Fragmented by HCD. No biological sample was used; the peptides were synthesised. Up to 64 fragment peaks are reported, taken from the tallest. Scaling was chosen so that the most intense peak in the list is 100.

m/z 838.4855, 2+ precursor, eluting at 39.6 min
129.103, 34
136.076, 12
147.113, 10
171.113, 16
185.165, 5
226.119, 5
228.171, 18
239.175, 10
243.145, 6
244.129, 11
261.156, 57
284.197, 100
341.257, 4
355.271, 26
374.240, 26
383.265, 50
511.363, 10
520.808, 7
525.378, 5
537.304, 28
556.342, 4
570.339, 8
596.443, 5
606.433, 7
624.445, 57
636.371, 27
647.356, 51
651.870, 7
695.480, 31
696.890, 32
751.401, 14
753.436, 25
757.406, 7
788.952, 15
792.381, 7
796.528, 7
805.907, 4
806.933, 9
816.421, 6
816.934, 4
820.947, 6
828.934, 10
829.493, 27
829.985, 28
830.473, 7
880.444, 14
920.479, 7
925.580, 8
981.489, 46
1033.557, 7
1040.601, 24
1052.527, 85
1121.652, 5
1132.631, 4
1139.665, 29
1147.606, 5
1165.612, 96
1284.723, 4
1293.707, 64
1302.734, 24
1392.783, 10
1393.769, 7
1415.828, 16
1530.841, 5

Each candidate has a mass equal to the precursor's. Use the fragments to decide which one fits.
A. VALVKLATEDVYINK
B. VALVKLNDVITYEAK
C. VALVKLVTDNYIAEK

VALVKLATEDVYINK, choice A. How many b and y ions does each candidate match? 31 for A, 14 for B and 14 for C.

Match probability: 99%
Fragment ions:
284.197  b3+
1165.612  y10+
1052.527  y9+
1293.707  y11+
261.156  y2+
624.445  b6+
647.356  y11++
383.265  b4+
981.489  y8+
129.103  y1-H2O+
696.890  y12++
695.480  b7+
1139.665  b11+
537.304  y4+
636.371  y5+
355.271  a4+
374.240  y3+
753.436  y13++
1040.601  b10+
1302.734  b12+
228.171  VK internal
1415.828  b13+
171.113  b2+
788.952  y14++
880.444  y7+
751.401  y6+
136.076  Y immonium
244.129  y2-NH3+
511.363  b5+
147.113  y1+
1392.783  y12+
925.580  b9+
570.339  b11++
796.528  b8+
520.808  b10++
651.870  b12++
606.433  b6-H2O+
243.145  y2-H2O+
1121.652  b11-H2O+
1147.606  y10-H2O+
341.257  LVK internal
1284.723  b12-H2O+